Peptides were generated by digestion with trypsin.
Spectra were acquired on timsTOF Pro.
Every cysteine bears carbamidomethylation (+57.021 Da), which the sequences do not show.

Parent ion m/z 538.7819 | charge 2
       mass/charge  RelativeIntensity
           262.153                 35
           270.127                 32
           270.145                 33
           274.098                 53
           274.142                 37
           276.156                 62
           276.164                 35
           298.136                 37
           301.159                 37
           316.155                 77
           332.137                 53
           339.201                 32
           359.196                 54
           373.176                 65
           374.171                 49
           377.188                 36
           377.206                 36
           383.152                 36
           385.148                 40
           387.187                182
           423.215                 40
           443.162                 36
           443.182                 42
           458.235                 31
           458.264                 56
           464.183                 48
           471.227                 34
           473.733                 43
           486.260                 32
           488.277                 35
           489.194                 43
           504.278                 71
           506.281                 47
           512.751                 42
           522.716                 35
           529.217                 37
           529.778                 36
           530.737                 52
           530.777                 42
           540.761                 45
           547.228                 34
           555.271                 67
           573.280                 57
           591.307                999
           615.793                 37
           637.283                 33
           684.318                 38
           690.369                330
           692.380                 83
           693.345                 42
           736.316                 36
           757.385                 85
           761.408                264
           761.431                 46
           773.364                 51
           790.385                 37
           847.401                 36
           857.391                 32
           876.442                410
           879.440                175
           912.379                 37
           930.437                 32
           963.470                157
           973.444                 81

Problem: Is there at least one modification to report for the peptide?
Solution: Nope.

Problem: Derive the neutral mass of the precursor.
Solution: 1075.549 Da; that is (m/z − 1.00728) times 2.

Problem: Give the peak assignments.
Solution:
mz,ion
276.164,y2 +TR
504.278,y4 +VE
591.307,y5 +S
690.369,y6 +V
761.408,y7 +A
876.442,y8 +D
963.470,y9 +S
316.155,b3 +LSD
387.187,b4 +A
486.260,b5 +V
573.280,b6 +S
473.733,y9-NH3++
298.136,b3-H2O
555.271,b6-H2O
529.778,prec-H2O++

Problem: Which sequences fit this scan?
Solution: LSDAVSVETR (confidence 0.99)